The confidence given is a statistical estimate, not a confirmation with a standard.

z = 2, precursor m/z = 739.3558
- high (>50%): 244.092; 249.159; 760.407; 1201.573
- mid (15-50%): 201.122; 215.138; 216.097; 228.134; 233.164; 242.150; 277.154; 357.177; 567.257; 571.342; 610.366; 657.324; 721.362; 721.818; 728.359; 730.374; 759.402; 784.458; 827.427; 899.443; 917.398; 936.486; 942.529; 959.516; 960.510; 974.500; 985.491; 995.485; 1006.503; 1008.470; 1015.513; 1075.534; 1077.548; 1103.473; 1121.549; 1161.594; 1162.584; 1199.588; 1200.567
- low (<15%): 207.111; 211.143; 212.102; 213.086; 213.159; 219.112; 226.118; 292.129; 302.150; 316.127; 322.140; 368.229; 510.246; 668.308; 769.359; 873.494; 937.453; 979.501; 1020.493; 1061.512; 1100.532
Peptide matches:
1. YITDSAVAFEAYK - 0.90
Modifications: none; Formula: C69H100N14O22; Monoisotopic mass: 1476.7137 Da; Bond coverage: 7 of 12; Precursor neutral mass: 1476.697 Da
Marked peaks: 249.159 is a2; 1201.573 is y11; 728.359 is y6; 277.154 is b2; 985.491 is y9; 827.427 is y7; 242.150 is int. AVA; 657.324 is y5; 1100.532 is y10; 510.246 is y4

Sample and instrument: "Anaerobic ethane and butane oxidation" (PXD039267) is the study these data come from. Cell pellets washed in PBS, lysed in 5% SDS with DTT, alkylated with iodoacetamide, S-Trap digestion; nanoLC-MS/MS on Q Exactive HF-X; searched against closed MAGs in Proteome Discoverer. The sample: organism: enrichment culture dominated by Candidatus Alkanivorans nitratireducens; material: enrichment culture cells; treatment: butane and nitrate; time: Phase 1 (nitrate reduction); setting: anaerobic bioreactor. Protein cleavage by trypsin. Tandem mass spectra were obtained by HCD.